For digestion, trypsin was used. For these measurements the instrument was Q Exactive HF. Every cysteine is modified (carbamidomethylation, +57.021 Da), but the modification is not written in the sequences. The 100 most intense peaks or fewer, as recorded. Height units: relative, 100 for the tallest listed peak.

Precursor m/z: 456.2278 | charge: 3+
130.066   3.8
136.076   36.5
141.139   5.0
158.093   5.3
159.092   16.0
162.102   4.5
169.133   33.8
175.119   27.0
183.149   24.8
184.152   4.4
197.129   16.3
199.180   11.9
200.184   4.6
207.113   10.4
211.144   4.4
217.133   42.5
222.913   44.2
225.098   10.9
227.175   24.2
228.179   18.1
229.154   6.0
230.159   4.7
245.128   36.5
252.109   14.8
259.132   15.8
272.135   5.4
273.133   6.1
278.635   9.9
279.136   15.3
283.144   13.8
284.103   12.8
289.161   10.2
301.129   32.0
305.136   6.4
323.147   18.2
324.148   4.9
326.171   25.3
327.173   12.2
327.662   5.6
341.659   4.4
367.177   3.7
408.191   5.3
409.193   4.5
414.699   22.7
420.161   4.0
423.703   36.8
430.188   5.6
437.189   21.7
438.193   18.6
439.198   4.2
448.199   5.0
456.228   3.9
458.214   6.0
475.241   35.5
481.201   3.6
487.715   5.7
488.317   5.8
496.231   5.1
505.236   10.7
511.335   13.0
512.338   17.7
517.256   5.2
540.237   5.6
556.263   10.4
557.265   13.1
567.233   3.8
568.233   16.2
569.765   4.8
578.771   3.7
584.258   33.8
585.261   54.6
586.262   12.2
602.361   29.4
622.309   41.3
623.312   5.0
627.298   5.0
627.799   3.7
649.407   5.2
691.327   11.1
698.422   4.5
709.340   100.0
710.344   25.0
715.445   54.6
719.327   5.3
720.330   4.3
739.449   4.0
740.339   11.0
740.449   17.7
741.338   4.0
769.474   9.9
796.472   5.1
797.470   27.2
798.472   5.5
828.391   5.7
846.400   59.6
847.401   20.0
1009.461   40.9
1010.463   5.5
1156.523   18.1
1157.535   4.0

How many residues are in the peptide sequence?
Peptide length = 10 residues.

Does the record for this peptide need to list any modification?
No, nothing to report.

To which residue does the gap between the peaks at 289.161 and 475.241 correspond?
The separation is 186.080, consistent with tryptophan (W) at residue mass 186.079.

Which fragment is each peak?
y1 +R (175.119), y2 +N (289.161), y3 +W (475.241), y4 +F (622.309), y5 +S (709.340), y6 +H (846.400), y6^2 (423.703), y7 +Y (1009.461), y7^2 (505.236), y8 +F (1156.523), y8^2 (578.771), y9^2 +P (627.298), b2 +LP (211.144), y1-NH3 (158.093), y2-NH3 (272.135), y3-NH3 (458.214), y5-H2O (691.327), y6-H2O (828.391), y6-H2O^2 (414.699), y7-H2O^2 (496.231), y8-H2O^2 (569.765), a2 (183.149), parent^3 (456.228), internal PFY (408.191), internal FYH (448.199), Imm-Y (136.076), Imm-W (159.092), a2 isotope (184.152), y4 isotope (623.312), y9^2 isotope (627.799), y5 isotope (710.344), y6 isotope (847.401), y7 isotope (1010.463), y8 isotope (1157.535)

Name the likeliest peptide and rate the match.
1. LPFYHSFWNR	near certain

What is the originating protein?
Aminotransferase y4uB (KK1_021684, A0A151TM08), residues 140 to 149.

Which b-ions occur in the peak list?
b2.

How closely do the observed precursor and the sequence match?
Calculation gives m/z 456.2279, hence an error of -0.2 ppm.

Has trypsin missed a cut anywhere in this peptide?
None were missed.